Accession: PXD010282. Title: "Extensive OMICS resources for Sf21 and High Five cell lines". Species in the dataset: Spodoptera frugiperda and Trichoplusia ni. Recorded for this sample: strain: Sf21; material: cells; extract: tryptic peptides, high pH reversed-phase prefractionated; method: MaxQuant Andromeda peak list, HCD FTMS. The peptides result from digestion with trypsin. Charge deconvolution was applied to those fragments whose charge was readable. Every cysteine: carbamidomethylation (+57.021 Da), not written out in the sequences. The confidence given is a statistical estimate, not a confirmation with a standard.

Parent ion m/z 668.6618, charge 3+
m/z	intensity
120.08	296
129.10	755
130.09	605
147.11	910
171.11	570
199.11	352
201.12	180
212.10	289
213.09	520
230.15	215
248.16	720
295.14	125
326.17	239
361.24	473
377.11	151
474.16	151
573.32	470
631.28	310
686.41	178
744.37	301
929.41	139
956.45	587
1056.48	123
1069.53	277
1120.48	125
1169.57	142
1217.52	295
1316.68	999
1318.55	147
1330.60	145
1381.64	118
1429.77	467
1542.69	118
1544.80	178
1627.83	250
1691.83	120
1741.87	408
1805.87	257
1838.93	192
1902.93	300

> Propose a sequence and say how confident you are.
TPNM[+15.9949]DIPFRDDIPDLTK 0.99

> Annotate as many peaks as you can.
120.08 imm. F; 129.10 y1-H2O; 130.09 y1-NH3; 147.11 y1; 171.11 a2; 199.11 b2; 212.10 internal-PN; 213.09 internal-PD; 230.15 y2-H2O; 248.16 y2; 295.14 b3-H2O; 326.17 internal-DIP; 361.24 y3; 377.11 internal-NM[+15.9949]D; 474.16 internal-PNM[+15.9949]D; 573.32 y5; 631.28 internal-PFRDD; 686.41 y6; 744.37 internal-PFRDDI; 1316.68 y11; 1429.77 y12; 1544.80 y13; 1627.83 y14-CH4SO; 1691.83 y14; 1741.87 y15-CH4SO; 1805.87 y15; 1838.93 y16-CH4SO; 1902.93 y16

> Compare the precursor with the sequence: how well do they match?
Calculation gives m/z 668.6629, hence an error of -1.7 ppm.

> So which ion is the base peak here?
The peak at m/z 1316.68 is assigned to y11, which represents the last 11 residues (PFRDDIPDLTK), charge 1+.

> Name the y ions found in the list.
y1, y2, y3, y5, y6, y11, y12, y13, y14, y15 and y16.